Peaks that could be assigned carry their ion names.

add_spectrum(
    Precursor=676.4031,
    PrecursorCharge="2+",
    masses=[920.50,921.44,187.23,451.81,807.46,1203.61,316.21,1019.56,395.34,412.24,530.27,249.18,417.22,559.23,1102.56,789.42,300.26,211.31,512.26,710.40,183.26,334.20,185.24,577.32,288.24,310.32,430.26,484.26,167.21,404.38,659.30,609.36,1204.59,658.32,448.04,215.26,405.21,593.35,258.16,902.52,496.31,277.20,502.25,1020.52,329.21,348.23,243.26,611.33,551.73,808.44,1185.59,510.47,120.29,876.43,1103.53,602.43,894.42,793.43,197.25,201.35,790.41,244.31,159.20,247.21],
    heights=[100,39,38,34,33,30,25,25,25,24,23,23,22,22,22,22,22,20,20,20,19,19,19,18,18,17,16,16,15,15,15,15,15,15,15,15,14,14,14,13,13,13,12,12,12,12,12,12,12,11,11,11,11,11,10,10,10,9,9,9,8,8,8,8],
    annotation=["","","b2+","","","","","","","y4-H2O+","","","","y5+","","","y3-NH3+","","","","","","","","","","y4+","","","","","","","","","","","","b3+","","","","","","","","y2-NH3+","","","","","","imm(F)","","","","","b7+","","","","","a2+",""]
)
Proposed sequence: SVAFKIFELGLK
Reliability: 90%
Modifications: none; Formula: C66H106N14O16; Monoisotopic mass: 1350.7911 Da; Precursor mass error: +0.4 ppm; Backbone bonds with an ion: 4 of 11; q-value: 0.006; Taxon: Homo sapiens; Measured neutral mass: 1350.792 Da; Residues the ladder does not order: S1-V2, F4-F7, L9-K12

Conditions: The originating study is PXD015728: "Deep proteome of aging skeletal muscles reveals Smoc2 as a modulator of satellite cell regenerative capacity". The material is from Homo sapiens. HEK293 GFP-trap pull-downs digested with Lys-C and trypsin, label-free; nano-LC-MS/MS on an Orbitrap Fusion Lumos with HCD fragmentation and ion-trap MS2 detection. The proteins had been digested by trypsin. Run on Orbitrap Fusion Lumos. The fragment scans are low resolution (about ±0.5 m/z).